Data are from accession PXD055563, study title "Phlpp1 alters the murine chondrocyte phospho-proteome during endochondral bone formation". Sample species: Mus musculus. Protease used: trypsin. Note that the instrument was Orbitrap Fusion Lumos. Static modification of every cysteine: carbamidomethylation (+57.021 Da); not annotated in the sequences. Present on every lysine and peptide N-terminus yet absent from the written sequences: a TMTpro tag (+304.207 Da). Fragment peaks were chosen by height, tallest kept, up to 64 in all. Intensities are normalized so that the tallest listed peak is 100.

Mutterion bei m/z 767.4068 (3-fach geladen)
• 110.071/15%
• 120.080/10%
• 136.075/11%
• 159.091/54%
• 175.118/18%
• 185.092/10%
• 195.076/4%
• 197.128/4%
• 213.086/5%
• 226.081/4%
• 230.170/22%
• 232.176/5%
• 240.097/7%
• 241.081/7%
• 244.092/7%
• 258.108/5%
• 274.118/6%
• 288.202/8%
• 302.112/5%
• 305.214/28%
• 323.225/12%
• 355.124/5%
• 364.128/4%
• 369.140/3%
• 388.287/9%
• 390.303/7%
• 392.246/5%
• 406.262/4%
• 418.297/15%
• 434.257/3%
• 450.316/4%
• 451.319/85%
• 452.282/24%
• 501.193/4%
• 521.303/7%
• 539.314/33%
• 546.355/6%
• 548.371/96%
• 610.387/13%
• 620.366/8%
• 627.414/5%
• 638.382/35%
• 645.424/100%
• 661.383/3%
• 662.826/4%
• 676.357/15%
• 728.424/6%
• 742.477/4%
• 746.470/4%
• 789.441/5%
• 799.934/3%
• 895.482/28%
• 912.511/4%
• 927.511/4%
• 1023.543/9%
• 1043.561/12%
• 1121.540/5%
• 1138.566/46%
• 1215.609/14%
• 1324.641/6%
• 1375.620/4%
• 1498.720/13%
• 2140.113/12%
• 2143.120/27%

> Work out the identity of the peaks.
451.32 y1 | 548.37 y2 | 645.42 y3 | 746.47 y4 | 452.28 b1 | 539.31 b2 | 638.38 b3 | 895.48 b5 | 1023.54 b6 | 1138.57 b7 | 1324.64 b8 | 627.41 y3-H2O | 521.30 b2-H2O | 620.37 b3-H2O | 1121.54 b7-NH3 | 610.39 a3 | 240.10 int QE-H2O | 244.09 int QD | 258.11 int QE | 274.12 int DW-CO | 302.11 int DW | 501.19 int QEQD | 120.08 Imm-F | 159.09 Imm-W | 305.21 tag ion

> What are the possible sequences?
FSVQEQDWETTPPK
Posterior probability: 99%

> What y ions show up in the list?
y1, y2, y3 and y4.

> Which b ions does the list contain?
b1, b2, b3, b5, b6, b7 and b8.

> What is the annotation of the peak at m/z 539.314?
It is b2 at m/z 539.314: the first 2 residues (FS), charge 1+.